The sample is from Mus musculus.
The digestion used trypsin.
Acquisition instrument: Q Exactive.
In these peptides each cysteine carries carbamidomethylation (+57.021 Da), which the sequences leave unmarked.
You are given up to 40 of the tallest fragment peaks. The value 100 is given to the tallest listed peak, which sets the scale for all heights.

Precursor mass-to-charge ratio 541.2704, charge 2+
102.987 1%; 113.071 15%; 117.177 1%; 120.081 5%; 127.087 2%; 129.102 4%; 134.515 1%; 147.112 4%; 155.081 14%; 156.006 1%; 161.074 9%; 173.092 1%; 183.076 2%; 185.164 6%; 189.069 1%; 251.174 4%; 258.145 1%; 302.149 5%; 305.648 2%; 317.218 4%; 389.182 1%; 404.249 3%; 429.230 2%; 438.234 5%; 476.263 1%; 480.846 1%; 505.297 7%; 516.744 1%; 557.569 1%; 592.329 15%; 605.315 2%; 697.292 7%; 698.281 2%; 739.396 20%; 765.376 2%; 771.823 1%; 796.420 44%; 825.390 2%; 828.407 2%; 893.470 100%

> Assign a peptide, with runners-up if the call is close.
* GMPGFSTSK[+42.0106]K, confident, 99%

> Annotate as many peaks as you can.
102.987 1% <?>; 113.071 15% <?>; 117.177 1% <?>; 120.081 5% <imm F>; 127.087 2% <int(PG-CO)>; 129.102 4% <y1-H2O>; 134.515 1% <?>; 147.112 4% <y1>; 155.081 14% <int(PG)>; 156.006 1% <?>; 161.074 9% <a2>; 173.092 1% <?>; 183.076 2% <?>; 185.164 6% <?>; 189.069 1% <b2>; 251.174 4% <?>; 258.145 1% <int(SK[+42.0106])>; 302.149 5% <int(PGF)>; 305.648 2% <?>; 317.218 4% <y2>; 389.182 1% <int(PGFS)>; 404.249 3% <y3>; 429.230 2% <?>; 438.234 5% <y8-H2O++>; 476.263 1% <?>; 480.846 1% <?>; 505.297 7% <y4>; 516.744 1% <?>; 557.569 1% <?>; 592.329 15% <y5>; 605.315 2% <?>; 697.292 7% <?>; 698.281 2% <?>; 739.396 20% <y6>; 765.376 2% <?>; 771.823 1% <?>; 796.420 44% <y7>; 825.390 2% <?>; 828.407 2% <?>; 893.470 100% <y8>

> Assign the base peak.
The signal at m/z 893.470 corresponds to y8, namely the last 8 residues (PGFSTSKK), charge 1+.

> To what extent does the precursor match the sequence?
Expected m/z 541.2710; deviation -1.0 ppm.

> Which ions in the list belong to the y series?
y1, y2, y3, y4, y5, y6, y7 and y8.

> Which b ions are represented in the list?
b2.